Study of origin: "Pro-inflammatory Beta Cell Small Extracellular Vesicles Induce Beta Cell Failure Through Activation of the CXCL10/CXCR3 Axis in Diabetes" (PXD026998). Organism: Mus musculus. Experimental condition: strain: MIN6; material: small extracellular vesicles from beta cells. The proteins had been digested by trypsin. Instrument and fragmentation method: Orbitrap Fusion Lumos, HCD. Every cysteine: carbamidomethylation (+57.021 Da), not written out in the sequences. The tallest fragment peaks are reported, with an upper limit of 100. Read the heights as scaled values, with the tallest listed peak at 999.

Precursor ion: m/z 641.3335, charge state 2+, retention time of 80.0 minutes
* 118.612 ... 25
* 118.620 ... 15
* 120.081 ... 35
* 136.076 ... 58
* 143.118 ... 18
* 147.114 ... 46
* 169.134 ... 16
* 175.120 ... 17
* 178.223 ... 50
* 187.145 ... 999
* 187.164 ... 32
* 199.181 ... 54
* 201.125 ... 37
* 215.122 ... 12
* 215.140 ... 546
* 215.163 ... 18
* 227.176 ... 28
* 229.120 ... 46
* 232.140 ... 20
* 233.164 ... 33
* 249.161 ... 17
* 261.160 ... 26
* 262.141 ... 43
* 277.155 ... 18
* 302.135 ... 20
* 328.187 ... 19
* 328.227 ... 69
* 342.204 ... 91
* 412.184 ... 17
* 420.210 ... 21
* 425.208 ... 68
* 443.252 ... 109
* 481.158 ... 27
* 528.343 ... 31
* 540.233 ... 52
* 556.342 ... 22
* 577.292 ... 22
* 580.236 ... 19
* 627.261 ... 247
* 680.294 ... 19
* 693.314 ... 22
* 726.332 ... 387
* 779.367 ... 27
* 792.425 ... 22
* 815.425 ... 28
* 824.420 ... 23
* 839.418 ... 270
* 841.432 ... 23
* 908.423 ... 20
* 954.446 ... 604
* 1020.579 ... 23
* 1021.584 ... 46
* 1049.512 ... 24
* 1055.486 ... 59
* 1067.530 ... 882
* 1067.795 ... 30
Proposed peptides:
* TLLDIVSDYDK [99%]
Modified residues: none; Formula: C57H92N12O21; Monoisotopic mass: 1280.6500 Da; Precursor mass error: +1.9 ppm; Share of listed intensity explained: 86%; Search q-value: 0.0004; Protein: Beta-hexosaminidase subunit alpha (Hexa, P29416); Location: 357-367; Organism: Mus musculus; Peptide ends: one end was not made by the enzyme; Order not shown by the fragments: T1-L2
What each peak is: imm(Y) at 136.076, y1 at 147.114, a2 at 187.145, LL-CO internal at 199.181, LD-CO internal at 201.125, b2 at 215.140, LL internal at 227.176, LD internal at 229.120, y2 at 262.141, VSD internal at 302.135, DIV internal at 328.187, b3 at 328.227, LLD internal at 342.204, y7^2 at 420.210, y3 at 425.208, b4 at 443.252, SDYD internal at 481.158, a5 at 528.343, y4 at 540.233, b5 at 556.342, y5 at 627.261, y6 at 726.332, y7 at 839.418, y8 at 954.446, y9-H2O at 1049.512, y9 at 1067.530